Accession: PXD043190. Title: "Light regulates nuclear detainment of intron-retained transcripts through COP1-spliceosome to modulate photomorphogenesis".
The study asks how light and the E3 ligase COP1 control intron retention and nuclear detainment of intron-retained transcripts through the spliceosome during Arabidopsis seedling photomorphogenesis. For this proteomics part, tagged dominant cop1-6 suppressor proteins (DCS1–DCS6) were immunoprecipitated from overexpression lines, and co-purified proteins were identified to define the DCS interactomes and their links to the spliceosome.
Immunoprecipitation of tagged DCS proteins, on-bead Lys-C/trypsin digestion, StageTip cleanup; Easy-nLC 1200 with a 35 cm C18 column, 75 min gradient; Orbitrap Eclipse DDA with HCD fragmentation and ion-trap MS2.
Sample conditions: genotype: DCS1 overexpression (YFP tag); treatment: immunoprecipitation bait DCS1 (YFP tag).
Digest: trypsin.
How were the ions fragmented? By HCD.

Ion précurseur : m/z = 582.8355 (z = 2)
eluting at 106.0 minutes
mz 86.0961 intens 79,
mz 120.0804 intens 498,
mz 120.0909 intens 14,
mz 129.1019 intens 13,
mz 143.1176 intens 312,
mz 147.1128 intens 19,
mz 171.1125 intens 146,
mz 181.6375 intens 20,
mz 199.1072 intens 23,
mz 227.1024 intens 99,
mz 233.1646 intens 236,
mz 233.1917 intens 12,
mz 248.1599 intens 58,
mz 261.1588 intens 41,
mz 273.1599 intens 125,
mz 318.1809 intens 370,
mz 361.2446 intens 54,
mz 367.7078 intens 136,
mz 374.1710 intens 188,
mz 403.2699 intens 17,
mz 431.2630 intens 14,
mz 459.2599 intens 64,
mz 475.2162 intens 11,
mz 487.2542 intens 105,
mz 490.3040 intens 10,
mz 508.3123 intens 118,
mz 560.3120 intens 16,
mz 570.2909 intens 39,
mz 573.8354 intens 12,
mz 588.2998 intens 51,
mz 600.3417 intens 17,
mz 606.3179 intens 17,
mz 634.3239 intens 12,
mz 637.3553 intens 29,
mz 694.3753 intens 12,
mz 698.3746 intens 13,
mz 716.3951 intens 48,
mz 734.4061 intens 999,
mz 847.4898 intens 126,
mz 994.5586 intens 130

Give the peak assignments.
y1 (147.1128), y2 (248.1599), y3 (361.2446), y4 (508.3123), y5 (637.3553), y6 (734.4061), y6^2 (367.7078), y7 (847.4898), y8 (994.5586), b2 (171.1125), b3 (318.1809), b4 (431.2630), y1-H2O (129.1019), y4-H2O (490.3040), y6-H2O (716.3951), a2 (143.1176), a4 (403.2699), precursor-H2O^2 (573.8354), internal PE-CO (199.1072), internal PE (227.1024), internal IF-CO (233.1646), internal IF (261.1588), internal PEF (374.1710), internal FIPE (487.2542), internal PEFLT (588.2998), immonium L/I (86.0961), immonium F (120.0804)

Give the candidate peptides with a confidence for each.
1. GIFIPEFLTK (prob. 99%)

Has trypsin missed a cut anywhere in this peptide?
No, none.

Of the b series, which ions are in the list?
b2, b3 and b4.

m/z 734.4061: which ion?
m/z 734.4061, ion y6, the last 6 residues (PEFLTK), charge 1+.